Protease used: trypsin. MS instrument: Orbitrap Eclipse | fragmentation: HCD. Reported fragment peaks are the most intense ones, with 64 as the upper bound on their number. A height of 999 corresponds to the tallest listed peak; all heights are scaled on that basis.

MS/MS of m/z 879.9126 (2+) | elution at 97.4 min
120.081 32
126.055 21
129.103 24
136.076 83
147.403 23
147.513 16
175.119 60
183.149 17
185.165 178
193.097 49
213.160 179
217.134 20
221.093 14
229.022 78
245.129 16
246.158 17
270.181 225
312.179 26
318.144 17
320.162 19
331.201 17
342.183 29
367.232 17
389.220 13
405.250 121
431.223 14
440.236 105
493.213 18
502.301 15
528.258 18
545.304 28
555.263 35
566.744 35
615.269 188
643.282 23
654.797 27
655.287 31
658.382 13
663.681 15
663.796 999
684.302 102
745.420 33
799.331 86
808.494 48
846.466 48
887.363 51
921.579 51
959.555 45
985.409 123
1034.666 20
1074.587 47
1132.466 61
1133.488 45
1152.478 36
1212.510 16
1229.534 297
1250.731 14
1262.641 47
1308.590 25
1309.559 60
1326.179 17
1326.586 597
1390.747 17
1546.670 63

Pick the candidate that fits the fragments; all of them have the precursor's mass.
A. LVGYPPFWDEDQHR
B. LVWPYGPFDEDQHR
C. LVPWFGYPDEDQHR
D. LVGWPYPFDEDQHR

Option A, LVGYPPFWDEDQHR. The number of matched b and y ions is 16 for A, 8 for B, 8 for C and 9 for D.

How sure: 99%
Assigned peaks:
imm(F) 120.081
imm(Y) 136.076
y1 175.119
a2 185.165
internal GY-CO 193.097
b2 213.160
internal PF-CO 217.134
internal GY 221.093
internal PF 245.129
b3 270.181
y2 312.179
internal GYP 318.144
internal VGY 320.162
internal PPF 342.183
y3 440.236
y7 2+ 493.213
internal PPFW 528.258
y4 555.263
y8 2+ 566.744
y9 2+ 615.269
internal PPFWD 643.282
y10-H2O 2+ 654.797
y10-NH3 2+ 655.287
y10 2+ 663.796
y5 684.302
y6 799.331
y7 985.409
y9-NH3 1212.510
y9 1229.534
y10-NH3 1309.559
y10 1326.586
y12 1546.670